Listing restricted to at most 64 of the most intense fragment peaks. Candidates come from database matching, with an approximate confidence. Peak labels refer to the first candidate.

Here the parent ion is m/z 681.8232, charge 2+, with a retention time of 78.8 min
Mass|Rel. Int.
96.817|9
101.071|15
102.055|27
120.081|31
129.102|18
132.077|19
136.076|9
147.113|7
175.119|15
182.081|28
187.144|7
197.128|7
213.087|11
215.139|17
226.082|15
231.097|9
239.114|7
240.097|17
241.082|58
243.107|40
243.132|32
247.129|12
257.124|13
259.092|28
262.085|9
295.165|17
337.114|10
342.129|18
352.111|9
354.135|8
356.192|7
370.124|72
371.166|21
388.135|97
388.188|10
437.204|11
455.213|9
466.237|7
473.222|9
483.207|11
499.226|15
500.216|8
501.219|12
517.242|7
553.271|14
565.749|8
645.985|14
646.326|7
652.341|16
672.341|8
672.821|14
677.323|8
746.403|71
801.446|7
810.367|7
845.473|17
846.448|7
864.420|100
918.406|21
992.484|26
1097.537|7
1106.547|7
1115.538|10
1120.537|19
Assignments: 175.119 -> y1 +R, 466.237 -> y4 +GSF, 553.271 -> y5 +S, 652.341 -> y6 +V, 864.420 -> y8 +PD, 992.484 -> y9 +Q, 1120.537 -> y10 +Q, 243.107 -> b2 +NQ, 371.166 -> b3 +Q, 499.226 -> b4 +Q, 810.367 -> b7 +PDV, 226.082 -> b2-NH3, 672.821 -> precursor-H2O++, 101.071 -> imm(Q), 120.081 -> imm(F)
Ranking:
1) NQQQPDVSGSFR, probability 99%
Matched intensity: 29% | Cleavages seen: 7 of 11 | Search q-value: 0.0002 | Order taken from the database: N1-Q2, P5-D6, G9-F11

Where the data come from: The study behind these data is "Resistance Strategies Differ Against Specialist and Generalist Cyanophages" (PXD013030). Digestion protease: trypsin. Instrument used: Q Exactive. Fragmentation used: HCD.